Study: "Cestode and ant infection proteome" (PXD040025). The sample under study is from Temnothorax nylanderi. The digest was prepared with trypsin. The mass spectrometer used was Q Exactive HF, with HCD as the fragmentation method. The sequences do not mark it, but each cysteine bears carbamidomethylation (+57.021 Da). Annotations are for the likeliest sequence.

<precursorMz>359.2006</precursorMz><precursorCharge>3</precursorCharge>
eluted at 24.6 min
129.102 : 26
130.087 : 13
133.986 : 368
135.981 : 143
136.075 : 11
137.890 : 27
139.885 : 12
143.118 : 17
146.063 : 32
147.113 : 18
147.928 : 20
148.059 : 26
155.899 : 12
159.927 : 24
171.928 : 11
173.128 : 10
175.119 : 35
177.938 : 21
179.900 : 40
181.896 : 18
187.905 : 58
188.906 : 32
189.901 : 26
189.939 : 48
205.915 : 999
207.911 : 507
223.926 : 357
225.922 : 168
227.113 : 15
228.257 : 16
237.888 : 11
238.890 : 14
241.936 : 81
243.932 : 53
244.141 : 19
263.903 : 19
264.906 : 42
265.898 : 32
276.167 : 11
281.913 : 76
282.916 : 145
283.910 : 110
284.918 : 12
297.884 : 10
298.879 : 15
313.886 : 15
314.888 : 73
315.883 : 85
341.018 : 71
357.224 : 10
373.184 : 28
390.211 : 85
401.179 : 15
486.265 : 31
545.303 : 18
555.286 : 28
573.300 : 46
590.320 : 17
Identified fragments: 175.119 [y1 +R] | 276.167 [y2 +T] | 390.211 [y3 +N] | 590.320 [y5 +SL] | 244.141 [b2 +SR] | 357.224 [b3 +I] | 486.265 [b4 +E] | 573.300 [b5 +S] | 373.184 [y3-NH3] | 227.113 [b2-NH3] | 555.286 [b5-H2O] | 545.303 [a5]
Shortlist:
  SRIESLNTR - 0.90
Monoisotopic mass: 1074.5782 Da
Observed mass: 1074.580 Da
Residues the ladder does not order: S1-R2